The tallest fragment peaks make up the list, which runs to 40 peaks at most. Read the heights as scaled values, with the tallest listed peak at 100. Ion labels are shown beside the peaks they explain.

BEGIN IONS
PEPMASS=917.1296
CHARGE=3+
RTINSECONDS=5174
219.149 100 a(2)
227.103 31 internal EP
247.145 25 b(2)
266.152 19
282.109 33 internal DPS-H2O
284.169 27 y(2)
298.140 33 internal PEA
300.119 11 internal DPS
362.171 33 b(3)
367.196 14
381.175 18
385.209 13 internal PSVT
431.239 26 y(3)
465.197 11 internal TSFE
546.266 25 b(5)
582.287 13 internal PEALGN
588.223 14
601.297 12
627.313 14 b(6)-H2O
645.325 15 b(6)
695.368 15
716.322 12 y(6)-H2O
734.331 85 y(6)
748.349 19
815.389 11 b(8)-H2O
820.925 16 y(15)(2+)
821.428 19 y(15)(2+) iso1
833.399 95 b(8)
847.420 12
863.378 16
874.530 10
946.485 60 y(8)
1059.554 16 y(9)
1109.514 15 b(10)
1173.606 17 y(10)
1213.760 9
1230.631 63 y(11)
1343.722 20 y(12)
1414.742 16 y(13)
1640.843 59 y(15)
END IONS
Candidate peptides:
1. FVDPSVTSFEPEALGNLIVGMDFHK (confidence 90%)
Chemical formula: C126H189N29O38S
Calculated monoisotopic mass: 2748.3469 Da
Mass error: +7.3 ppm
Measured neutral mass: 2748.367 Da
Residues whose order the peaks leave open: F1-V2, P4-S5, T7-S8, F9-E10, P11-E12, I18-V19, G20-D22, H24-K25

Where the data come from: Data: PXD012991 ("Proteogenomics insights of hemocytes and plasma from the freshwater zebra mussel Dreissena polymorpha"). Sample species: Dreissena polymorpha. Proteolysis: trypsin. Tandem mass spectra were obtained on Q Exactive.